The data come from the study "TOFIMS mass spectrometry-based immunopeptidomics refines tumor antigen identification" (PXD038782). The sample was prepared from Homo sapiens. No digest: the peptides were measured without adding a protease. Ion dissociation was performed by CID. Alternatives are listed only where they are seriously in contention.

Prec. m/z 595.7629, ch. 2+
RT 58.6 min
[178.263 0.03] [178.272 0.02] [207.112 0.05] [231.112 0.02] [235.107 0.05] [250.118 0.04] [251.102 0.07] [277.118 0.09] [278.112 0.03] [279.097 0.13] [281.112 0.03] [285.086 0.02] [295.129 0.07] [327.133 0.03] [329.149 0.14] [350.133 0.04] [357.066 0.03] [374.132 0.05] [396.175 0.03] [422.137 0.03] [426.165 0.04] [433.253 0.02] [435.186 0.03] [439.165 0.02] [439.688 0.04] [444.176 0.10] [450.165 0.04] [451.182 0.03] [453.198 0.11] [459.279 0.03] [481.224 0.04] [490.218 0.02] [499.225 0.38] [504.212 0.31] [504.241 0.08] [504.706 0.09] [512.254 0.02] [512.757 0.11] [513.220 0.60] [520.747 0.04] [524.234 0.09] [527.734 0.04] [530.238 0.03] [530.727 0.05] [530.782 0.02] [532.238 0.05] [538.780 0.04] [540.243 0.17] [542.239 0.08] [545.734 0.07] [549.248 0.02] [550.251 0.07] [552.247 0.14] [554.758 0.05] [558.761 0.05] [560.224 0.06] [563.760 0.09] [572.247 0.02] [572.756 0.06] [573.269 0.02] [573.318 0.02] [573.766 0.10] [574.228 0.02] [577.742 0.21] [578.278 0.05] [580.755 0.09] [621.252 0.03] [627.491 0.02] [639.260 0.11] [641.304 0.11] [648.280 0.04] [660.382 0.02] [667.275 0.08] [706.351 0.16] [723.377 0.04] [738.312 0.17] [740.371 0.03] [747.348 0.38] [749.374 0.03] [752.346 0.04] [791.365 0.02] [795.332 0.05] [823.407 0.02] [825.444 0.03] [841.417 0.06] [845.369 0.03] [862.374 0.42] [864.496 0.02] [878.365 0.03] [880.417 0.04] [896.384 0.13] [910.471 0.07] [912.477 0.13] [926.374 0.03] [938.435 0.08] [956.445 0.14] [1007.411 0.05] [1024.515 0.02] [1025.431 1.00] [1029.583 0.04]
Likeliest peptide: M(ox)YSHLVDYF (confident, 99%)
Elemental formula: C56H75N11O16S
Theoretical neutral mass: 1189.5114 Da
Precursor error: -0.1 ppm
Intensity explained: 38%
Source protein: Guanine nucleotide-binding protein G(q) subunit alpha (GNAQ, P50148)
Position in protein: 284-292
Precursor neutral mass: 1189.511 Da
Annotated peaks: 329.15 y2, 444.18 y3, 880.42 y7, 648.28 b5, 747.35 b6, 862.37 b7, 1025.43 b8, 513.22 b8 2+, 426.17 y3-H2O, 504.21 b8-H2O 2+, 563.76 precursor-CH4SO 2+